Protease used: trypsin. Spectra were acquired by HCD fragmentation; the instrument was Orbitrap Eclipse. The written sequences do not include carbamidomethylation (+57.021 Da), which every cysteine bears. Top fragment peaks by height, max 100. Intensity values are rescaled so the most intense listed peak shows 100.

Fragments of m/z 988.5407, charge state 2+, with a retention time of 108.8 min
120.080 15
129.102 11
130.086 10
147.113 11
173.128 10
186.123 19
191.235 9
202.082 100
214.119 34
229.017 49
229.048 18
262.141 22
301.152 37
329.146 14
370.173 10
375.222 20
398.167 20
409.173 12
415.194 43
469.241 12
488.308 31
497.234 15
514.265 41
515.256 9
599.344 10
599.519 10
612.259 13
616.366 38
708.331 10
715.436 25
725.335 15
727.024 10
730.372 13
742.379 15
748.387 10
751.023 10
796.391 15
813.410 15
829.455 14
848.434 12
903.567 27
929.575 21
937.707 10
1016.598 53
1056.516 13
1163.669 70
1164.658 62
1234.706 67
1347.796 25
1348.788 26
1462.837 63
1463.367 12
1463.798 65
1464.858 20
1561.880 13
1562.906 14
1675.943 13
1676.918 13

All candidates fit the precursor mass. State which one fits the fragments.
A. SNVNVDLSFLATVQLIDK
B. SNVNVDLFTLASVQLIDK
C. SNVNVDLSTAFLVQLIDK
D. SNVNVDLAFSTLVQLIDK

D
For the b and y ions, the match counts are 16 for A, 16 for B, 16 for C and 20 for D.

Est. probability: 0.99
Fragment ions: b2 202.082 | y10 1163.669 | y11 1234.706 | y13 1462.837 | y9 1016.598 | b4 415.194 | b5 514.265 | y5 616.366 | b3 301.152 | internal NV 214.119 | y4 488.308 | y12 iso1 1348.788 | y12 1347.796 | y6 715.436 | y2 262.141 | y8 929.575 | y3 375.222 | b4-NH3 398.167 | internal NV-CO 186.123 | b7 742.379 | b7-NH3 725.335 | immonium F 120.080 | b8-NH3 796.391 | b5-NH3 497.234 | b8 813.410 | internal NVD 329.146 | y15-H2O++ 829.455 | y14 1561.880 | b6-NH3 612.259 | y15 1675.943 | y1 147.113 | y1-H2O 129.102 | y5-NH3 599.344 | y1-NH3 130.086